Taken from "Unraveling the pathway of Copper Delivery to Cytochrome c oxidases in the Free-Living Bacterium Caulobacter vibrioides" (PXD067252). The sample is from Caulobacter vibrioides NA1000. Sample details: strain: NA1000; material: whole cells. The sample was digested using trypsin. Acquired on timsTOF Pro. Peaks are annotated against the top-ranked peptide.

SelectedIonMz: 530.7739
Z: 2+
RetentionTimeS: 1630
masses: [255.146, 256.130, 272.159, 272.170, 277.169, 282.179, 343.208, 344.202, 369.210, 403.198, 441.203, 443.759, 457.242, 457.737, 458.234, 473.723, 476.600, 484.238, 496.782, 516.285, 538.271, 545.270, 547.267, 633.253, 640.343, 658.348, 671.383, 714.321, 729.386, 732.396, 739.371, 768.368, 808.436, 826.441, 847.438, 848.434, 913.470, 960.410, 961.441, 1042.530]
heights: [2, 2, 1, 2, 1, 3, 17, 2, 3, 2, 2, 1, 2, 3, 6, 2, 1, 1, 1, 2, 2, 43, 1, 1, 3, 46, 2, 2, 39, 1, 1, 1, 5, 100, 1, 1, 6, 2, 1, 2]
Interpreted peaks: 272.170: y2; 343.208: y3; 458.234: y4; 545.270: y5; 658.348: y6; 729.386: y7; 826.441: y8; 913.470: y9; 457.242: y9++; 403.198: b4; 516.285: b5; 255.146: y2-NH3; 441.203: y4-NH3; 640.343: y6-H2O; 808.436: y8-H2O; 256.130: int(SPA); 272.159: int(ALS); 282.179: int(PAL); 369.210: int(SPAL); 484.238: int(PALSD)
Sequence: FSPALSDAPR, secure
Modified residues: none | Calculated mass: 1059.5349 Da | Precursor error: -1.6 ppm | Matched intensity: 90% | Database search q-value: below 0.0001 | Species: Caulobacter vibrioides | Residues whose order the peaks leave open: P9-R10